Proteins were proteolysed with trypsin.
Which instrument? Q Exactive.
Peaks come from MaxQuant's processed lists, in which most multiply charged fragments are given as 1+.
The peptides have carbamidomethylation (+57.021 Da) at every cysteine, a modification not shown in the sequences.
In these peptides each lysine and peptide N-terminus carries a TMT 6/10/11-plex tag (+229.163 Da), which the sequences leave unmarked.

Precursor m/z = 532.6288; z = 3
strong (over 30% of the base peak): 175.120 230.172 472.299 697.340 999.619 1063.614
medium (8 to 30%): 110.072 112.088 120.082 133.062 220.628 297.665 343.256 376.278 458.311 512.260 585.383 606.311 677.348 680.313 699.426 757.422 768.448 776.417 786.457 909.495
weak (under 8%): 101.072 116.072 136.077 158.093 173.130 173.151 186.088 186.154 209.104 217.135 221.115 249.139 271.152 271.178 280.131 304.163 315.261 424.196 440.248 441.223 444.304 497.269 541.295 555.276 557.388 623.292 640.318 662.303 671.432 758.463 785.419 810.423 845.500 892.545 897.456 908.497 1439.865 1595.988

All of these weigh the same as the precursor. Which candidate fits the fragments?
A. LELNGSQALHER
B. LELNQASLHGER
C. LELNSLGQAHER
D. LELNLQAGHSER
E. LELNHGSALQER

Chosen: C (LELNSLGQAHER).

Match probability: 0.99
Assigned peaks: immonium Q at 101.072; immonium H at 110.072; immonium R-NH3 at 112.088; y1-NH3 at 158.093; y1 at 175.120; internal GQ at 186.088; internal AH at 209.104; y3(2+) at 221.115; cleaved tag at 230.172; y2 at 304.163; a1 at 315.261; b1 at 343.256; y3-NH3 at 424.196; y3 at 441.223; a2 at 444.304; b2 at 472.299; y4 at 512.260; a3 at 557.388; b3 at 585.383; y5-NH3 at 623.292; y5 at 640.318; a4 at 671.432; y6-NH3 at 680.313; y6 at 697.340; b4 at 699.426; a5 at 758.463; b5-H2O at 768.448; b5 at 786.457; y7 at 810.423; y8 at 897.456